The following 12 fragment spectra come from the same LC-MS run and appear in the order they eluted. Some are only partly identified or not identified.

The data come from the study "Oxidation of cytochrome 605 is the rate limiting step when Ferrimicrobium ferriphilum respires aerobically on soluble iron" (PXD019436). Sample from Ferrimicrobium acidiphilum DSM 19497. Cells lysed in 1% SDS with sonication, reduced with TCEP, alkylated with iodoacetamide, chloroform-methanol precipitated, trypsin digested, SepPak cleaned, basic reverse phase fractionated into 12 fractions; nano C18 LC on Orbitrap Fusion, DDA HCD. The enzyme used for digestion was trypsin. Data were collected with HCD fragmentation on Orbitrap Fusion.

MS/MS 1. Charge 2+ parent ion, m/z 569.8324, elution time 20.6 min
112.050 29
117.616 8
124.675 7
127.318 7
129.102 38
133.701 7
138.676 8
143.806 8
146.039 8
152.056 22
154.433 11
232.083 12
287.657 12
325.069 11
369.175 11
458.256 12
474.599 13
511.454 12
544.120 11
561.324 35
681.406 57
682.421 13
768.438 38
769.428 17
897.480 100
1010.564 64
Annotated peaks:
  897.480 y8
  1010.564 y9
  681.406 y6
  768.438 y7
  561.324 precursor-NH3(2+)
  458.256 b4
Plausible peptides:
- KLESPAQPLR - 90%
Chemical formula: C50H87N15O15
Calculated mass: 1137.6506 Da
Bonds covered: 4 of 9
Taxon: Ferrimicrobium acidiphilum
Stretches of unproven order: P5-R10

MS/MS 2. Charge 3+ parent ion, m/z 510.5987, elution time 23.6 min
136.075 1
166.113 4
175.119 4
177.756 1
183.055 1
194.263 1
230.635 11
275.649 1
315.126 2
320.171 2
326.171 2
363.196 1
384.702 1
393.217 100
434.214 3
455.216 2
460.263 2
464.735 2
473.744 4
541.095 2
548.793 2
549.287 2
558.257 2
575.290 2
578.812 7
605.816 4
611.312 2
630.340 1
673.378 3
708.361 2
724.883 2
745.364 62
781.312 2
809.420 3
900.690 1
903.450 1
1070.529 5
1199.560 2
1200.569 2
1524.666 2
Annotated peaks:
  393.217 y6(2+)
  745.364 b6
  230.635 y3(2+)
  1070.529 b9
  605.816 y10(2+)
  166.113 y2(2+)
  175.119 y1
  434.214 b3
  575.290 y4
  455.216 internal-PLDE
  1200.569 b10 iso1
  548.793 y9(2+)
  460.263 y3
  1199.560 b10
  320.171 b2
  326.171 internal-DPL
  558.257 y4-NH3
  611.312 internal-PLDER
  630.340 b5
  384.702 y6-NH3(2+)
  136.075 Y immonium
Plausible peptides:
- YRNPVDPLDERR - 99%
Chemical formula: C65H104N22O21
Calculated mass: 1528.7746 Da
Bonds covered: 8 of 11
Taxon: Ferrimicrobium acidiphilum
Stretches of unproven order: Y1-R2, P4-V5, P7-L8

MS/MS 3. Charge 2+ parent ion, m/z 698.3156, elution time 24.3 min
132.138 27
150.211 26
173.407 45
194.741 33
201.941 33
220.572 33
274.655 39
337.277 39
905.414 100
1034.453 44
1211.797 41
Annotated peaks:
  905.414 y8
  1034.453 y9
Plausible peptides:
- TLM[+15.9949]EPGTDQMTR - 60%

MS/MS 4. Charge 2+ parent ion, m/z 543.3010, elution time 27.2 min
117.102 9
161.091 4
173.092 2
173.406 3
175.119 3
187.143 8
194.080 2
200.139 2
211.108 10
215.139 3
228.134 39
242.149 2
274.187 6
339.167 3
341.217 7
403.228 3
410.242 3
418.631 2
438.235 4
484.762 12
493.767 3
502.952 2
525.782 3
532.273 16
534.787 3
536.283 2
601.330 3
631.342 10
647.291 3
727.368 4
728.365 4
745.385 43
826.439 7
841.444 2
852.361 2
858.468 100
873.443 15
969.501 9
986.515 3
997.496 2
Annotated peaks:
  858.468 y7
  745.385 y6
  228.134 b2
  532.273 y4
  484.762 y8-H2O(2+)
  631.342 y5
  211.108 b2-NH3
  969.501 y8-NH3
  341.217 b3
  274.187 y2
  438.235 b4-NH3
  727.368 y6-H2O
  493.767 y8(2+)
  534.787 precursor-NH3(2+)
  175.119 y1
  403.228 y3
  242.149 internal-QL
  841.444 y7-NH3
  200.139 a2
Plausible peptides:
- VQLNVEEVR - 99%
Chemical formula: C46H80N14O16
Calculated mass: 1084.5877 Da
Bonds covered: 8 of 8
Taxon: Ferrimicrobium acidiphilum
Stretches of unproven order: none

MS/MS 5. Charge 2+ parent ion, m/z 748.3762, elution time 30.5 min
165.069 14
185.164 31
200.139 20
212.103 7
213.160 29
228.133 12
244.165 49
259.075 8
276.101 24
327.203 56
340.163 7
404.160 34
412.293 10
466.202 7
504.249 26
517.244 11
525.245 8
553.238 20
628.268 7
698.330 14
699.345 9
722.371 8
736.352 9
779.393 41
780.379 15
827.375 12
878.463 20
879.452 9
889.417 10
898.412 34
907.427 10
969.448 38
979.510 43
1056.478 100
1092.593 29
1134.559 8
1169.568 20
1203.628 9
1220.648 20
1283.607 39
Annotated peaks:
  244.165 y2
  979.510 y9
  779.393 y7
  404.160 b3
  1092.593 y10
  276.101 b2
  878.463 y8
  1220.648 y11
  517.244 b4
  1203.628 y11-NH3
  699.345 b6-H2O
  722.371 y6
  259.075 b2-NH3
  340.163 b3-CH4SO
  212.103 b2-CH4SO
Plausible peptides:
- M[+15.9949]QQLTVGSYLDPK - 99%
Chemical formula: C65H106N16O22S
Calculated mass: 1494.7388 Da
Bonds covered: 7 of 12
Taxon: Ferrimicrobium acidiphilum
Stretches of unproven order: M1-Q2, S8-D11, P12-K13

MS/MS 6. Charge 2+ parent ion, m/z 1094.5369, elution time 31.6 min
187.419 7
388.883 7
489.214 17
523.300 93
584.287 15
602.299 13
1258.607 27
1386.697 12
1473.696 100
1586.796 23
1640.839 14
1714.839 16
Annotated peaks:
  1473.696 y13
  523.300 y5
  1258.607 y11
  1586.796 y14
  1714.839 y16
  584.287 b6-H2O
  602.299 b6
Plausible peptides:
- ILSC[+57.0215]GAISQYNDTELPPGPR - 90%
Chemical formula: C94H150N26O32S
Calculated mass: 2187.0630 Da
Bonds covered: 5 of 19
Taxon: Ferrimicrobium acidiphilum
Stretches of unproven order: I1-C4, G5-A6, S8-Q9, Y10-L15, P16-R20

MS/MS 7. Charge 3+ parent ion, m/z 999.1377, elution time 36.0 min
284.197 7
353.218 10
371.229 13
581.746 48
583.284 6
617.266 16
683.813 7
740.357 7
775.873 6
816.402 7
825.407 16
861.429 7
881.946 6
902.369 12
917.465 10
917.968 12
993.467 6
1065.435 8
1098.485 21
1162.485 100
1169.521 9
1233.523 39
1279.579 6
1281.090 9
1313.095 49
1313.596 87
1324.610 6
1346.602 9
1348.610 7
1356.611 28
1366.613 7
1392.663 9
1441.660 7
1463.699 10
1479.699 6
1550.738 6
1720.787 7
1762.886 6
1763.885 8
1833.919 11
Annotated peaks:
  1162.485 y10
  1313.596 y24(2+) iso1
  1313.095 y24(2+)
  581.746 y10(2+)
  1233.523 y11
  1356.611 y25(2+)
  1098.485 y10-CH4SO
  617.266 y11(2+)
  825.407 b16(2+)
  371.229 b4
  917.968 b18(2+) iso1
  902.369 y8
  1833.919 b18
  917.465 b18(2+)
  353.218 b4-H2O
  1346.602 y12
  1169.521 y11-CH4SO
  1281.090 y24-CH4SO(2+)
  1763.885 b17 iso1
  1065.435 y9
  284.197 b3
  816.402 b16-H2O(2+)
  1441.660 y27(2+)
  881.946 b17(2+)
  583.284 y5
  993.467 precursor-NH3(3+)
  1324.610 y25-CH4SO(2+)
  1762.886 b17
Plausible peptides:
- LGISPDDVEVLHSDTAIAPYGM[+15.9949]DTYGSR - 90%
Chemical formula: C129H199N33O47S
Calculated mass: 2994.3917 Da
Bonds covered: 9 of 27
Taxon: Ferrimicrobium acidiphilum
Stretches of unproven order: G2-I3, P5-A16, G21-D23, T24-R28

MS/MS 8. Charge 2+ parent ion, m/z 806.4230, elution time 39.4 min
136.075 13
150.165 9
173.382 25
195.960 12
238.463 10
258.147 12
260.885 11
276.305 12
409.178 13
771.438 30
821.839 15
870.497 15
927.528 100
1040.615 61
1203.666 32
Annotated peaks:
  927.528 y9
  1040.615 y10
  1203.666 y11
  771.438 y7
  870.497 y8
  409.178 b4
  136.075 Y immonium
Plausible peptides:
- SGTYYLGVEAVLSPR - 90%
Chemical formula: C73H114N18O23
Calculated mass: 1610.8304 Da
Bonds covered: 5 of 14
Taxon: Ferrimicrobium acidiphilum
Stretches of unproven order: S1-Y4, E9-R15

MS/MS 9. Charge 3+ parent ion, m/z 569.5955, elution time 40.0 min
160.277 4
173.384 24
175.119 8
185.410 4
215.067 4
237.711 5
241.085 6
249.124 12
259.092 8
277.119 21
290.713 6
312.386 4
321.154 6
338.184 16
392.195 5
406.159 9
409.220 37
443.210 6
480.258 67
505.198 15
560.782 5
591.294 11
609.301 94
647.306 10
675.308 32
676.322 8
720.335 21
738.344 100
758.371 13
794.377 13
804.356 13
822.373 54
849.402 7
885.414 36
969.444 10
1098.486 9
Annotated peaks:
  738.344 y6
  609.301 y5
  480.258 y4
  822.373 b7
  409.220 y3
  885.414 y7
  675.308 b6
  720.335 y6-H2O
  277.119 internal-FE
  338.184 y2
  505.198 b4
  804.356 b7-H2O
  758.371 b7-CH4SO
  794.377 a7
  249.124 internal-FE-CO
  591.294 y5-H2O
  647.306 a6
  969.444 b8
  1098.486 b9
  406.159 internal-FEE
  175.119 y1
  259.092 internal-EE
  321.154 y2-NH3
  443.210 y7(2+)
  392.195 y3-NH3
Plausible peptides:
- LM[+15.9949]DELGFFEEAAYR - 99%
Chemical formula: C77H111N17O25S
Calculated mass: 1705.7658 Da
Bonds covered: 9 of 13
Taxon: Ferrimicrobium acidiphilum
Stretches of unproven order: L1-E4, L5-G6

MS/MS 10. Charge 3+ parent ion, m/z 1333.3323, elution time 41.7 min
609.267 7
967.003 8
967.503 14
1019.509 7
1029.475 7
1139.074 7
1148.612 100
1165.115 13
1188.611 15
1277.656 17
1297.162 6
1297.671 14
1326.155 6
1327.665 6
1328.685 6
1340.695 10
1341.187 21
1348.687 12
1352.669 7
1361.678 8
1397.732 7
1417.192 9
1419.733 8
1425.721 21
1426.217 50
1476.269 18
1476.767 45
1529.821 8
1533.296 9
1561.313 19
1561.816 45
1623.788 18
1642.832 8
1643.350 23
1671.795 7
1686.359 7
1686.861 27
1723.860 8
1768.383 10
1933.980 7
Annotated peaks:
  1148.612 y11
  1426.217 y29(2+) iso1
  1561.816 y32(2+) iso1
  1476.767 y30(2+) iso1
  1686.861 y34(2+) iso1
  1425.721 y29(2+)
  1341.187 y27(2+) iso1
  1561.313 y32(2+)
  1476.269 y30(2+)
  1623.788 y16
  1277.656 y12
  967.503 y19(2+) iso1
  1297.671 y26(2+) iso1
  1348.687 y13
  1340.695 y27(2+)
  1417.192 b29-NH3(2+)
  1419.733 y14
  967.003 y19(2+)
  1642.832 y33(2+)
  1686.359 y34(2+)
  609.267 b6-H2O
  1029.475 b10-H2O
  1352.669 b28-NH3(2+)
  1327.665 precursor-NH3(3+)
  1297.162 y26(2+)
Plausible peptides:
- FAGSTYSYGITGLSGAHPLNAPIVGM[+15.9949]AAEPGGTGYWLVAK - 90%
Chemical formula: C183H273N45O54S
Calculated mass: 3996.9720 Da
Bonds covered: 13 of 39
Taxon: Ferrimicrobium acidiphilum
Stretches of unproven order: F1-Y6, G9-I10, G12-L13, G15-A21, P22-V24, G25-M26, P30-K40

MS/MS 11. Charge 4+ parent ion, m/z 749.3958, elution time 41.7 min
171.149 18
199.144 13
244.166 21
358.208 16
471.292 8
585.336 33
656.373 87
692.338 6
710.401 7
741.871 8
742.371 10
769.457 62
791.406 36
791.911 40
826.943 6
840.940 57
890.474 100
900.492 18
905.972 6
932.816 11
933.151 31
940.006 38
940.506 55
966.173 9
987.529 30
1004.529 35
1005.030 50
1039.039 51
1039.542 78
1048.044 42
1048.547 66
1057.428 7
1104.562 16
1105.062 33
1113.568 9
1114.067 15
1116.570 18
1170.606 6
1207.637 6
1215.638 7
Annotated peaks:
  890.474 b16(2+)
  656.373 y6
  1039.542 b19-H2O(2+) iso1
  1048.547 b19(2+) iso1
  769.457 y7
  840.940 b15(2+)
  940.506 b17(2+) iso1
  1039.039 b19-H2O(2+)
  1005.030 b18(2+) iso1
  1048.044 b19(2+)
  791.911 b14(2+) iso1
  940.006 b17(2+)
  791.406 b14(2+)
  1004.529 b18(2+)
  1105.062 b20-NH3(2+)
  585.336 y5
  933.151 y25(3+) iso1
  987.529 y9
  244.166 y2
  900.492 y8
  1116.570 y10
  171.149 a2
  1104.562 b20-H2O(2+)
  358.208 y3
  1114.067 b20(2+) iso1
  199.144 b2
  932.816 y25(3+)
  1113.568 b20(2+)
  471.292 y4
  1215.638 y11
  1207.637 b11
Plausible peptides:
- VVVDSTHEALRPNYVVVESMLANLNPK - 99%
Chemical formula: C132H216N36O41S
Calculated mass: 2993.5644 Da
Bonds covered: 14 of 26
Taxon: Ferrimicrobium acidiphilum
Stretches of unproven order: V3-R11, P12-Y14, P26-K27

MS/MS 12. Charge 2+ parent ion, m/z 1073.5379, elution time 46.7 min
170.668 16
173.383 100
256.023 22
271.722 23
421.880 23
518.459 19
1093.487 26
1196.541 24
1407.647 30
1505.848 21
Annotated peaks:
  1407.647 y12
  1093.487 y9
Plausible peptides:
- QALAEIISQVEALDM[+15.9949]DEVR - 60%